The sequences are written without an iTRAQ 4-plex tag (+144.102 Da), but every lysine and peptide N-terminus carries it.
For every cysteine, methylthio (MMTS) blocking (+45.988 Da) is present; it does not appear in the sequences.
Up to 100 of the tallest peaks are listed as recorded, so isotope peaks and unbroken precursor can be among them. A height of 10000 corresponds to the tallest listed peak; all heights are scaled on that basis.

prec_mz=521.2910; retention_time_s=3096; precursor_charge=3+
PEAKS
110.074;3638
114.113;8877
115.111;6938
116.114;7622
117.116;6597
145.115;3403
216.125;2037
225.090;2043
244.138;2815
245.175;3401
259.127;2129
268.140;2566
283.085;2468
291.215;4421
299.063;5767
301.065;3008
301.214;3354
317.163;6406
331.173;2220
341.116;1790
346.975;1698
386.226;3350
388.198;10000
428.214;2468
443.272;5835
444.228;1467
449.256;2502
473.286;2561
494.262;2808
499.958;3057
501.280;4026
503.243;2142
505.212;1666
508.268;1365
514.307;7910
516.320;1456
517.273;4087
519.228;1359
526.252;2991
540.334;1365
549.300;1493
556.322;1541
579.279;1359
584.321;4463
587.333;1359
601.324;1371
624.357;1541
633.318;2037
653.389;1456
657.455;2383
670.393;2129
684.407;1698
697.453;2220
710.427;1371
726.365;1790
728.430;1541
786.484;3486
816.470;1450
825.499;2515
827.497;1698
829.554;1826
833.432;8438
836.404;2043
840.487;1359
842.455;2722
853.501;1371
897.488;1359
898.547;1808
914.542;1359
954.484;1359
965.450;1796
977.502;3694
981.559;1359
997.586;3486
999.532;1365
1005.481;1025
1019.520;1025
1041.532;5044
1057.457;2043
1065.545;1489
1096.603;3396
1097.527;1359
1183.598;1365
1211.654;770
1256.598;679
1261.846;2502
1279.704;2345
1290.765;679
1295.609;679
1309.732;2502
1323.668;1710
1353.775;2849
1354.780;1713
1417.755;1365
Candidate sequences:
- GDALM[+15.9949]QELKPR | 0.90
PTMs: oxidation on M5 | Molecular formula: C61[13C]6H116N18[15N]2O20S | Calculated monoisotopic mass: 1560.8537 Da | Mass error: -1.6 ppm | Matched intensity: 27% | Backbone bonds with an ion: 6 of 10 | From protein: Uncharacterized protein (DN052_06940, A0A2W1K8J8) | Protein's organism: Acidithiobacillus ferrooxidans
Fragment annotation:
388.198 → b3
114.113 → reporter ion
116.114 → reporter ion
115.111 → reporter ion
117.116 → reporter ion
317.163 → b2
584.321 → b5-CH4SO
501.280 → b4
786.484 → y5
499.958 → p-CH4SO^3
473.286 → a4
657.455 → y4
914.542 → y6

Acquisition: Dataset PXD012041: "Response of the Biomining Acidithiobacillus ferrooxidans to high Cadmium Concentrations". The sample was sourced from Acidithiobacillus ferrooxidans ATCC 53993. The study asks how the biomining acidophile Acidithiobacillus ferrooxidans ATCC 53993 copes with high cadmium concentrations. Cells grown without cadmium, cells adapted to 100 mM CdSO4 and cells given a 60 min shock in 75 mM CdSO4 were compared by iTRAQ 4-plex quantitative proteomics. The three labelled samples were pooled into one mix, which was injected three times as technical replicates. Cells washed, sonicated; proteins precipitated, reduced (TCEP), alkylated (MMTS), trypsin-digested, iTRAQ 4-plex labelled (114 control, 115 adapted 100 mM CdSO4, 116 75 mM CdSO4 shock), pooled; nanoLC C18 250 min gradient, TripleTOF 5600 IDA. Sample details: strain: ATCC 53993; material: cells; itraq mix: control (114), adapted to 100 mM CdSO4 (115), 60 min shock in 75 mM CdSO4 (116). Proteins were proteolysed with trypsin. Spectra were acquired on TripleTOF 5600.